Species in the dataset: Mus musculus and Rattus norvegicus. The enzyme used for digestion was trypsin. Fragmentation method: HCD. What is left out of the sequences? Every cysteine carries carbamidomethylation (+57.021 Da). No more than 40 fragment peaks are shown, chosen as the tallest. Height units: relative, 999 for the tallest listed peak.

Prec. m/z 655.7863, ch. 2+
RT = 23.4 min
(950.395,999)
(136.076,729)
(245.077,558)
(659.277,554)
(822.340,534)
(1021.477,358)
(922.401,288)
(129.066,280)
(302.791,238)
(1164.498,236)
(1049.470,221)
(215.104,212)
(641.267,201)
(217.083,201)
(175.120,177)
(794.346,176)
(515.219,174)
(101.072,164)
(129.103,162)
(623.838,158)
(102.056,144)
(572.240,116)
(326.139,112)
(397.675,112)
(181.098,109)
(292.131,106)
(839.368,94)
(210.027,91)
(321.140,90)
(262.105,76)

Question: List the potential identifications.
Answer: NRDEGSYQVDQ, probability 0.99

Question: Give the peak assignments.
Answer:
262.105 → y_2 +DQ
515.219 → b_4
572.240 → b_5 +G
659.277 → b_6 +S
822.340 → b_7 +Y
950.395 → b_8 +Q
1049.470 → b_9 +V
1164.498 → b_10 +D
129.066 → y_1-H2O
245.077 → y_2-NH3
641.267 → b_6-H2O
321.140 → b_6-H2O++
794.346 → a_7
922.401 → a_8
1021.477 → a_9
215.104 → int(VD)
292.131 → int(YQ)
101.072 → imm. Q
102.056 → imm. E
136.076 → imm. Y

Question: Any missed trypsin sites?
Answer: 1 skipped, after R2.

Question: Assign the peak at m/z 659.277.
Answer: The ion b_6 gives the peak at m/z 659.277; it corresponds to the first 6 residues (NRDEGS), charge 1+.

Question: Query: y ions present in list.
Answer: y2.

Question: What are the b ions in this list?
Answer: b4, b5, b6, b7, b8, b9 and b10.